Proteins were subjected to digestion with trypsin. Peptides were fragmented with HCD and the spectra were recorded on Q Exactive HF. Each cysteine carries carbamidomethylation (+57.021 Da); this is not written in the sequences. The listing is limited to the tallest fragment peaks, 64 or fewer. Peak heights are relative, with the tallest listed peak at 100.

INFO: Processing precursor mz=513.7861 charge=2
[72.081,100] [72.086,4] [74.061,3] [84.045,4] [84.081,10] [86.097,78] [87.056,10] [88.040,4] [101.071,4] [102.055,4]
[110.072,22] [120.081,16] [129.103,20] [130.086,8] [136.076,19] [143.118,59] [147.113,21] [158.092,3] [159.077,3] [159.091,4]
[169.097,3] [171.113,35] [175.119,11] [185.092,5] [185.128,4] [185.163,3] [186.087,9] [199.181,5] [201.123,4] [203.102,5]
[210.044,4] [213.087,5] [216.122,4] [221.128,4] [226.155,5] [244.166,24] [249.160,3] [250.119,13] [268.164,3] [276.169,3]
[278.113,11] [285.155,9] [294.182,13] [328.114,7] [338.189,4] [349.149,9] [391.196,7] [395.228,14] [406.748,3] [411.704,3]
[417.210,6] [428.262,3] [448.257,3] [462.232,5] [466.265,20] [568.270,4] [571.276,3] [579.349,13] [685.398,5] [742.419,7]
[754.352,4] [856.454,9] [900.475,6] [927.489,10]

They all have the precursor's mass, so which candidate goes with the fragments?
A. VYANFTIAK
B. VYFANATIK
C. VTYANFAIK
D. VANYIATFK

Choice D (VANYIATFK).

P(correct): 99%
Annotated peaks: [(72.081, "immonium V"), (74.061, "immonium T"), (84.081, "immonium K-NH3"), (86.097, "immonium L/I"), (87.056, "immonium N"), (120.081, "immonium F"), (129.103, "y1-H2O"), (130.086, "y1-NH3"), (136.076, "immonium Y"), (143.118, "a2"), (147.113, "y1"), (158.092, "internal AN-CO"), (171.113, "b2"), (185.128, "internal IA"), (186.087, "internal AN"), (250.119, "internal NY-CO"), (276.169, "y2-H2O"), (278.113, "internal NY"), (285.155, "b3"), (294.182, "y2"), (349.149, "internal ANY"), (391.196, "internal NYI"), (395.228, "y3"), (448.257, "y4-H2O"), (462.232, "internal ANYI"), (466.265, "y4"), (579.349, "y5"), (742.419, "y6"), (856.454, "y7"), (927.489, "y8")]